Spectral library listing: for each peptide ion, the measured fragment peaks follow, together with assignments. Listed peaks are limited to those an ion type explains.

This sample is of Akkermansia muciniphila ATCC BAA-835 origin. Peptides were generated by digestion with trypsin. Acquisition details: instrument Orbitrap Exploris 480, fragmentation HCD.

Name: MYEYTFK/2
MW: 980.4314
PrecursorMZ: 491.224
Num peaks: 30
102.0548 2 E immonium
104.0528 94 M immonium
120.0807 22 F immonium
129.1022 26 y1-H2O
130.0863 8 y1-NH3
136.0756 33 Y immonium
147.1127 20 y1
221.1282 4 int TF-CO
237.1253 2 int YT-CO
247.1079 5 int YT-H2O
249.1237 2 int TF
265.1182 14 int YT
267.1160 100 a2
275.1017 3 int YE-H2O
276.1706 5 y2-H2O
293.1130 22 int YE
294.1813 34 y2
295.1111 11 b2
377.2175 3 y3-H2O
395.2286 33 y3
412.1855 2 int YTF
424.1525 4 b3
456.1755 6 int YEY
541.2277 2 int EYTF
557.2219 6 int YEYT
558.2947 37 y4
669.3243 20 y5-H2O
687.3347 75 y5
832.3869 5 y6-H2O
850.3983 92 y6
Certainty: 99%

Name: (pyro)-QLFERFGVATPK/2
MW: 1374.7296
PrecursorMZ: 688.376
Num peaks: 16
120.0807 79 F immonium
129.1022 32 y1-H2O
147.1126 14 y1
207.1128 82 b2-H2O
226.1549 19 y2-H2O
244.1654 100 y2
345.2130 11 y3
657.3349 8 b5
679.3690 66 precursor-H2O++
861.4256 11 b7
932.4922 6 a8
960.4960 21 b8
1031.5284 29 b9
1104.5834 40 a10
1114.5739 15 b10-H2O
1132.5758 84 b10
Certainty: 99%

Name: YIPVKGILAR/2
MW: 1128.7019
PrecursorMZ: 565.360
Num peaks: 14
101.1073 3 K immonium
136.0755 20 Y immonium
175.1192 8 y1
249.1597 38 a2
277.1554 6 b2
325.2252 4 int PVK
329.2242 12 y6++
378.7581 3 y7++
427.2846 100 y8++
483.8296 6 y9++
529.3468 27 y5
657.4414 39 y6
756.5137 9 y7
853.5627 76 y8
Certainty: 99%